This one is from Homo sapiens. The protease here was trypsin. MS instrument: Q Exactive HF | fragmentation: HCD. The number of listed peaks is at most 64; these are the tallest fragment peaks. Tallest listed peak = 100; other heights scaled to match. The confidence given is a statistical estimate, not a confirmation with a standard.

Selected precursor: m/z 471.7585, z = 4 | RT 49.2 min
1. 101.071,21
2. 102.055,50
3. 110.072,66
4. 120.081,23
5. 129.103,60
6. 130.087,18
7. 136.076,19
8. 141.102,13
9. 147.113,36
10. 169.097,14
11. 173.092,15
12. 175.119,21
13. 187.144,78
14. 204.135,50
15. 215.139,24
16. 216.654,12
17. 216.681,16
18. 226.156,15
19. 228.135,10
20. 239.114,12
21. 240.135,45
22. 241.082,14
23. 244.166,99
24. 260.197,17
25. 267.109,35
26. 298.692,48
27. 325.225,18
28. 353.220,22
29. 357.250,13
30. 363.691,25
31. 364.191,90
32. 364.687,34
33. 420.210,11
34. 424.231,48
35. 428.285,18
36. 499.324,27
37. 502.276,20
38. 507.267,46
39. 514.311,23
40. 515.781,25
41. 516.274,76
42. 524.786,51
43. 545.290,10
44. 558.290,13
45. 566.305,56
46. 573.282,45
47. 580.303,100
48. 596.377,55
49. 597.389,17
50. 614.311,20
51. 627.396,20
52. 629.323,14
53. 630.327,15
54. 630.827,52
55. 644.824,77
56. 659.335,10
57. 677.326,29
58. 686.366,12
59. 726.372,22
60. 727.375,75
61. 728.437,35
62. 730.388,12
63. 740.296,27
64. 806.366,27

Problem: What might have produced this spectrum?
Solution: GGPRPRPEPSQEPAALPK (very strong, 99%)

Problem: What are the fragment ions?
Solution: 147.11 (y1 +K), 244.17 (y2 +P), 357.25 (y3 +L), 428.29 (y4 +A), 499.32 (y5 +A), 596.38 (y6 +P), 298.69 (y6^2), 424.23 (b8^2), 516.27 (b10^2 +PS), 580.30 (b11^2 +Q), 644.82 (b12^2 +E), 129.10 (y1-18), 130.09 (y1-17), 226.16 (y2-18), 507.27 (b10-18^2), 240.14 (internal PAA), 353.22 (internal PAAL), 101.07 (immonium Q), 102.06 (immonium E)

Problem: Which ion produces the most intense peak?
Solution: What appears at m/z 580.303 is b11^2, namely the first 11 residues (GGPRPRPEPSQ), charge 2+.

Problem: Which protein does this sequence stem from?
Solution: Protein bassoon (BSN, Q9UPA5), residues 877 to 894.